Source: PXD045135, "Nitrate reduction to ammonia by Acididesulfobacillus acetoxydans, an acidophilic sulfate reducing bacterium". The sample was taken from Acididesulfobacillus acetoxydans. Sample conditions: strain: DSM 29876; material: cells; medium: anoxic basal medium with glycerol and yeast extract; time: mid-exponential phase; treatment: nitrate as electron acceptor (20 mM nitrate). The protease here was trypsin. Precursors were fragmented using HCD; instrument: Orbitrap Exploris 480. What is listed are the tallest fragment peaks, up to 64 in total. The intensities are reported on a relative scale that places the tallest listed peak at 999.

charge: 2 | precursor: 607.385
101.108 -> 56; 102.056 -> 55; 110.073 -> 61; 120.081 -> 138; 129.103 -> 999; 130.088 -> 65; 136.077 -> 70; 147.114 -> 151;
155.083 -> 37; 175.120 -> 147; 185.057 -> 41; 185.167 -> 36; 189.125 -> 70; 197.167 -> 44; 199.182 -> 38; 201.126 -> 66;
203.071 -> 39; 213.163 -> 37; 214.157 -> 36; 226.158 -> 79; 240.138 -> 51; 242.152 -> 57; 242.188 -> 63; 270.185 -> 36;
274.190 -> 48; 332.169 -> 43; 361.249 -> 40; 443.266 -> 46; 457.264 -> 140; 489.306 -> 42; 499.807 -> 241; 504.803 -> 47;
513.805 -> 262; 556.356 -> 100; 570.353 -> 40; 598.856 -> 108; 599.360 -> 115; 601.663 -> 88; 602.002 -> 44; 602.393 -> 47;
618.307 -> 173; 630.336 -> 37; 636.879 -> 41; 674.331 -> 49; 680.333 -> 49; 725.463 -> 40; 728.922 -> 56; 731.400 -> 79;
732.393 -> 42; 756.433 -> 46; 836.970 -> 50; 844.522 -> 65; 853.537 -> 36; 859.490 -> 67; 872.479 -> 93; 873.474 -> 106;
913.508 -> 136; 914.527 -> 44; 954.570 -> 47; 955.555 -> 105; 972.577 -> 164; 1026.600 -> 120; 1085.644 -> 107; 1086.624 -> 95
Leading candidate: KLQELIQTIK
How sure: 0.99
Modifications: none; Formula: C55H100N14O16; Monoisotopic mass: 1212.7442 Da; Bond coverage: 7 of 9; Protein match: Capsular polysaccharide biosynthesis protein CapD (DEACI_0264, A0A8S0W1N8); Organism: Acididesulfobacillus acetoxydans; Precursor neutral mass: 1212.755 Da
Peak assignments: y1 +K = 147.114, y3 +TI = 361.249, y4 +Q = 489.306, y5 +I = 602.393, y7 +EL = 844.522, y8 +Q = 972.577, b2 +KL = 242.188, b6 = 725.463, b8 +QT = 954.570, y1-H2O = 129.103, y1-NH3 = 130.088, y8-NH3 = 955.555, a1 = 101.108, immonium E = 102.056